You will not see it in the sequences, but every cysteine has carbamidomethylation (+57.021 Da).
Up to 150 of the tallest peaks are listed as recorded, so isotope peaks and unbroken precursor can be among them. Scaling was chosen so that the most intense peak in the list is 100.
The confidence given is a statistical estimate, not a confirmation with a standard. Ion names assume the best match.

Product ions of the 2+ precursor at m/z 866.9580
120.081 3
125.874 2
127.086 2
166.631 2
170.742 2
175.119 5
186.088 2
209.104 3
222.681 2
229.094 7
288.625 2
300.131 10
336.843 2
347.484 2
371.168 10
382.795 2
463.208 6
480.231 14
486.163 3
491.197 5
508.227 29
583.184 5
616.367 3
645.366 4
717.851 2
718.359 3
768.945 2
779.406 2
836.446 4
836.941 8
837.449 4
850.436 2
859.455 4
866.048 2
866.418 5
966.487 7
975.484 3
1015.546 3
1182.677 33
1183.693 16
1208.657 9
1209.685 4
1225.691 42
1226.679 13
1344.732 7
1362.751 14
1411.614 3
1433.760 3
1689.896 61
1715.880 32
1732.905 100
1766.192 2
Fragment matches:
y1: 175.119
y5: 645.366
y8: 1015.546
y10: 1225.691
y11: 1362.751
b2: 229.094
b3: 300.131
b4: 371.168
b5: 508.227
b7: 718.359
y10-17: 1208.657
y11-18: 1344.732
b5-17: 491.197
a5: 480.231
prec: 1732.905
Candidate sequences: {"NNAAHPIEQIGEK[Carbamyl]LR": "likely, 80%"}
Observed mass: 1731.901 Da

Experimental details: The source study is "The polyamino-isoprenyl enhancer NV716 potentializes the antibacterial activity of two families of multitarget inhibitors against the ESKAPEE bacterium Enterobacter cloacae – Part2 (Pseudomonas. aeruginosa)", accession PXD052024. The specimen is from Pseudomonas aeruginosa BWHPSA046. The sample was digested using trypsin. Recorded on Q Exactive Plus. Fragment m/z values are singly charged equivalents where a charge could be assigned, and as recorded otherwise.